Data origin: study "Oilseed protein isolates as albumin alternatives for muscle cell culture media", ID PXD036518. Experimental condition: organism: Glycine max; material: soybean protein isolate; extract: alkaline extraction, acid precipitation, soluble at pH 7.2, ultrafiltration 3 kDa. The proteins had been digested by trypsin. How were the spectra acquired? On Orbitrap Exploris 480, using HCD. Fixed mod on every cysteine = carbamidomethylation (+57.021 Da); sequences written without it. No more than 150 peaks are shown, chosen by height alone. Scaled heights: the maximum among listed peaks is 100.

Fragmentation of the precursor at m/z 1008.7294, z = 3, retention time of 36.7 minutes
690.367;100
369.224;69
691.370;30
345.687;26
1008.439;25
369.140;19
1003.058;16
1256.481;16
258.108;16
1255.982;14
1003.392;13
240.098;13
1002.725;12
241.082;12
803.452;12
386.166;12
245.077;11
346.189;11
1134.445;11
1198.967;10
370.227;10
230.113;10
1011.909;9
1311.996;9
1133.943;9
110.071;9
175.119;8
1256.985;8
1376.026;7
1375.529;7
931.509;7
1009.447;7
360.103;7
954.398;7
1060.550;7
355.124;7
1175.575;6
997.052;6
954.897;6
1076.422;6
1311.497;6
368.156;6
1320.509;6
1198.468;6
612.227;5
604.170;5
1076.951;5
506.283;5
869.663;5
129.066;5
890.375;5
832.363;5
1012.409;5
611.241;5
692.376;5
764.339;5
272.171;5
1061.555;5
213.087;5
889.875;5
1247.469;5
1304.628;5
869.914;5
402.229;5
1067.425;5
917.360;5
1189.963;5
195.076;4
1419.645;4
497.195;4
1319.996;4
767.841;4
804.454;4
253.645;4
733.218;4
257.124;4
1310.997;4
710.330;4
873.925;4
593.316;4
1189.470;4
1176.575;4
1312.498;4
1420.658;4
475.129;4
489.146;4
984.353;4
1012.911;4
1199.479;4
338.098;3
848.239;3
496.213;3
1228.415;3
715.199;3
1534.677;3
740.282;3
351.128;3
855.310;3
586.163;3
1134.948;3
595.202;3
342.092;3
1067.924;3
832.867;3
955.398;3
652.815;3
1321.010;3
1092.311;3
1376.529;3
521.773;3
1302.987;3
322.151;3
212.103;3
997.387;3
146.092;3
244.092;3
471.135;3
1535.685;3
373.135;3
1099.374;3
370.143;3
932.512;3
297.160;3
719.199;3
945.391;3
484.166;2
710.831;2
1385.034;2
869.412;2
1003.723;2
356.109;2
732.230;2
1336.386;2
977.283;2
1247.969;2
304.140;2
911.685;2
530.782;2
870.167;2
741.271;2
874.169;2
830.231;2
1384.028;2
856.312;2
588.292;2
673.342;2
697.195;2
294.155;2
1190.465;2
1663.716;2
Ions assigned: 175.119 -> y1 +R | 272.171 -> y2 +P | 369.224 -> y3 +P | 506.283 -> y4 +H | 253.645 -> y4²⁺ | 593.316 -> y5 +S | 297.160 -> y5²⁺ | 690.367 -> y6 +P | 345.687 -> y6²⁺ | 803.452 -> y7 +I | 402.229 -> y7²⁺ | 931.509 -> y8 +Q | 1060.550 -> y9 +E | 530.782 -> y9²⁺ | 1175.575 -> y10 +D | 588.292 -> y10²⁺ | 1304.628 -> y11 +E | 652.815 -> y11²⁺ | 1419.645 -> y12 +D | 710.330 -> y12²⁺ | 1534.677 -> y13 +D | 767.841 -> y13²⁺ | 1663.716 -> y14 +E | 832.363 -> y14²⁺ | 889.875 -> y15²⁺ +D | 954.398 -> y16²⁺ +E | 1011.909 -> y17²⁺ +D | 1076.422 -> y18²⁺ +E | 1133.943 -> y19²⁺ +D | 1198.468 -> y20²⁺ +E | 1255.982 -> y21²⁺ +D | 1384.028 -> y23²⁺ +QQ | 258.108 -> b2 +QE | 386.166 -> b3 +Q | 673.342 -> y6-NH3 | 521.773 -> y9-H2O²⁺ | 945.391 -> y16-H2O²⁺ | 1067.425 -> y18-H2O²⁺ | 1189.470 -> y20-H2O²⁺ | 1247.469 -> y21-NH3²⁺ | 1310.997 -> y22-H2O²⁺ | 1375.529 -> y23-NH3²⁺ | 240.098 -> b2-H2O | 241.082 -> b2-NH3 | 368.156 -> b3-H2O | 369.140 -> b3-NH3 | 496.213 -> b4-H2O | 497.195 -> b4-NH3 | 611.241 -> b5-H2O | 612.227 -> b5-NH3 | 740.282 -> b6-H2O | 741.271 -> b6-NH3 | 855.310 -> b7-H2O | 984.353 -> b8-H2O | 1099.374 -> b9-H2O | 1228.415 -> b10-H2O | 230.113 -> a2 | 1002.725 -> p-H2O³⁺ | 244.092 -> QD internal | 245.077 -> DE internal | 257.124 -> QQ internal | 304.140 -> PSH-H2O internal | 322.151 -> PSH internal | 342.092 -> DED-H2O internal | 355.124 -> QDE-H2O internal | 360.103 -> DED internal | 373.135 -> QDE internal | 475.129 -> DEDD internal | 489.146 -> DEDE internal | 110.071 -> imm. H | 346.189 -> y6²⁺+i | 370.143 -> b3-NH3+i | 370.227 -> y3+i | 691.370 -> y6+i | 692.376 -> y6+2i | 710.831 -> y12²⁺+i | 804.454 -> y7+i | 832.867 -> y14²⁺+i | 856.312 -> b7-H2O+i | 890.375 -> y15²⁺+i | 932.512 -> y8+i | 954.897 -> y16²⁺+i | 955.398 -> y16²⁺+2i | 1003.058 -> p-H2O³⁺+i | 1003.392 -> p-H2O³⁺+2i | 1003.723 -> p-H2O³⁺+3i | 1012.409 -> y17²⁺+i | 1012.911 -> y17²⁺+2i | 1061.555 -> y9+i | 1067.924 -> y18-H2O²⁺+i | 1134.445 -> y19²⁺+i | 1134.948 -> y19²⁺+2i | 1176.575 -> y10+i | 1189.963 -> y20-H2O²⁺+i | 1190.465 -> y20-H2O²⁺+2i | 1198.967 -> y20²⁺+i | 1199.479 -> y20²⁺+2i | 1247.969 -> y21-NH3²⁺+i | 1256.481 -> y21²⁺+i | 1256.985 -> y21²⁺+2i | 1311.497 -> y22-H2O²⁺+i | 1311.996 -> y22-H2O²⁺+2i | 1312.498 -> y22-H2O²⁺+3i | 1376.026 -> y23-NH3²⁺+i | 1376.529 -> y23-NH3²⁺+2i | 1420.658 -> y12+i | 1535.685 -> y13+i
Suggested sequence: QEQQDEDEDEDEDDEDEQIPSHPPR
Confidence: confident
Precursor mass error: +0.1 ppm; Share of listed intensity explained: 82%; Bonds covered: 23 of 24; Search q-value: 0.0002; Species: Glycine max; Precursor neutral mass: 3023.166 Da; Stretches of unproven order: Q1-E2